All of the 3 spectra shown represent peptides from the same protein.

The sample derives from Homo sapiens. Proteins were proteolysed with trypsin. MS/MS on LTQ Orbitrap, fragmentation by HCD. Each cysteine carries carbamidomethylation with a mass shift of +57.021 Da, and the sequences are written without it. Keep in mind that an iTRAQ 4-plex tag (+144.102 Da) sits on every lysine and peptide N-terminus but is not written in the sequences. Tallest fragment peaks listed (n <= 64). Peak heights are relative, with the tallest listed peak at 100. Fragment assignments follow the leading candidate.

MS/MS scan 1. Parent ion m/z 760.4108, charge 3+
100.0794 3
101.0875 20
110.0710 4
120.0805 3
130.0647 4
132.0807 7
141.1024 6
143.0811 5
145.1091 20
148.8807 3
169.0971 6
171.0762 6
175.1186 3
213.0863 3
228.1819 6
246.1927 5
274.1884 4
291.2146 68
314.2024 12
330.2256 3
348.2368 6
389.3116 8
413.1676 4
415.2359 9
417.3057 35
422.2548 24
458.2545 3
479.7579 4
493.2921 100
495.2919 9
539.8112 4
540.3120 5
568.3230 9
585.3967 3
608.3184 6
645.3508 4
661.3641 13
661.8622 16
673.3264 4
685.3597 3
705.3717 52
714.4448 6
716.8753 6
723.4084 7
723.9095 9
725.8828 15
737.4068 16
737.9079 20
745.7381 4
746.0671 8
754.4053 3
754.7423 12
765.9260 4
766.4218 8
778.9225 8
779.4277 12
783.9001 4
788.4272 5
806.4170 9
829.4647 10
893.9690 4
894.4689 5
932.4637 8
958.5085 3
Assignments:
291.2146 → y1 +K
422.2548 → y2 +M
493.2921 → y3 +A
608.3184 → y4 +D
705.3717 → y5 +P
806.4170 → y6 +T
539.8112 → y7^2 +K
568.3230 → y8^2 +G
661.3641 → y9^2 +W
725.8828 → y10^2 +E
417.3057 → b1 +K
585.3967 → b3 +PA
714.4448 → b4 +E
829.4647 → b5 +D
415.2359 → b5^2
958.5085 → b6 +E
479.7579 → b6^2
737.4068 → b9^2 +WGK
893.9690 → b12^2 +TPD
274.1884 → y1-NH3
716.8753 → y10-H2O^2
778.9225 → b10-H2O^2
389.3116 → a1
754.4053 → precursor-H2O^3
754.7423 → precursor-NH3^3
141.1024 → internal PA-CO
169.0971 → internal PA
213.0863 → internal PD
330.2256 → internal GK
413.1676 → internal PAED
645.3508 → internal EWGK
145.1091 → intact tag
540.3120 → y7^2 iso1
661.8622 → y9^2 iso1
737.9079 → b9^2 iso1
779.4277 → b10-H2O^2 iso1
894.4689 → b12^2 iso1
Rank 1: KPAEDEWGKTPDAMK
Conf.: confident, 99%

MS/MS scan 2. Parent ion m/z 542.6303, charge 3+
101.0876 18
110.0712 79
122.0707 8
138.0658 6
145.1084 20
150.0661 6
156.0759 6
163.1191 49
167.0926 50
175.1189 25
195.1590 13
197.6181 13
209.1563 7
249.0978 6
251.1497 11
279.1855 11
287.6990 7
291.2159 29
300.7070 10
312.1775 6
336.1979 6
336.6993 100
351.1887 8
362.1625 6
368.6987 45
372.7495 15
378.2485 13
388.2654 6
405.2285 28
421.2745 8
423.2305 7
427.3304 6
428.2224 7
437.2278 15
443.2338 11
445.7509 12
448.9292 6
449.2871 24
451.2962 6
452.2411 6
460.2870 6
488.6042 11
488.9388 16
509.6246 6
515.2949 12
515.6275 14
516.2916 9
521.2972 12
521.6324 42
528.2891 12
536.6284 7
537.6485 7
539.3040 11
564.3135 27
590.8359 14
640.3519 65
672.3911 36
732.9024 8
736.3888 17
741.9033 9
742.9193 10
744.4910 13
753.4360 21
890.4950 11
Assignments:
175.1189 → y1 +R
312.1775 → y2 +H
539.3040 → y4 +NL
640.3519 → y5 +T
753.4360 → y6 +L
890.4950 → y7 +H
445.7509 → y7^2
209.1563 → b1^2 +K
736.3888 → b4 +M[+15.9949]GD
368.6987 → b4^2
437.2278 → b5^2 +H
521.2972 → y4-H2O
672.3911 → b4-CH4SO
428.2224 → b5-H2O^2
536.6284 → precursor-H2O^3
110.0712 → imm. H
145.1084 → intact tag
Rank 1: KM[+15.9949]GDHLTNLHR
Conf.: confident, 99%

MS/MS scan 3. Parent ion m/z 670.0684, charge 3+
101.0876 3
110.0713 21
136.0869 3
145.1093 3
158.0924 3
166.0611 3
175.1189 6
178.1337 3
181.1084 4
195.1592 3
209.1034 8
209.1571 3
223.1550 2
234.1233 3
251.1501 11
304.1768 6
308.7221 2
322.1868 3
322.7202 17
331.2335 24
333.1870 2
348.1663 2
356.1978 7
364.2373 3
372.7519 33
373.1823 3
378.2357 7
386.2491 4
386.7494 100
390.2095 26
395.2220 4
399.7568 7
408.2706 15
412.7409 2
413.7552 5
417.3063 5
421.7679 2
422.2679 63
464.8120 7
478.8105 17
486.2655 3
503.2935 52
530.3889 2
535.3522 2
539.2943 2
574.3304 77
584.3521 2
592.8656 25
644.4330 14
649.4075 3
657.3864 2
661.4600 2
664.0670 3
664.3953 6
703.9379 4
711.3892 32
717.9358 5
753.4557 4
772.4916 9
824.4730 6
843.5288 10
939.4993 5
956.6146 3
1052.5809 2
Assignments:
175.1189 → y1 +R
333.1870 → y3 +SA
390.2095 → y4 +G
503.2935 → y5 +L
574.3304 → y6 +A
711.3892 → y7 +H
356.1978 → y7^2
824.4730 → y8 +L
412.7409 → y8^2
939.4993 → y9 +D
1052.5809 → y10 +L
417.3063 → b1 +K
209.1571 → b1^2
530.3889 → b2 +L
644.4330 → b3 +N
322.7202 → b3^2
772.4916 → b4 +Q
386.7494 → b4^2
843.5288 → b5 +A
422.2679 → b5^2
956.6146 → b6 +L
478.8105 → b6^2
535.3522 → b7^2 +L
592.8656 → b8^2 +D
649.4075 → b9^2 +L
717.9358 → b10^2 +H
753.4557 → b11^2 +A
158.0924 → y1-NH3
373.1823 → y4-NH3
486.2655 → y5-NH3
378.2357 → b4-NH3^2
413.7552 → b5-NH3^2
584.3521 → b8-NH3^2
664.0670 → precursor-H2O^3
664.3953 → precursor-NH3^3
181.1084 → internal HA-CO
209.1034 → internal HA
223.1550 → internal LH-CO
251.1501 → internal LH
322.1868 → internal LHA
110.0713 → imm. H
145.1093 → intact tag
Rank 1: KLNQALLDLHALGSAR
Conf.: confident, 99%

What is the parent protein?
Ferritin light chain (FTL, P02792).

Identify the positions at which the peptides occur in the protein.
KPAEDEWGKTPDAMK (84-98), KLNQALLDLHALGSAR (106-121), KMGDHLTNLHR (144-154).

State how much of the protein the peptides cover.
42 of 175 residues covered (24%).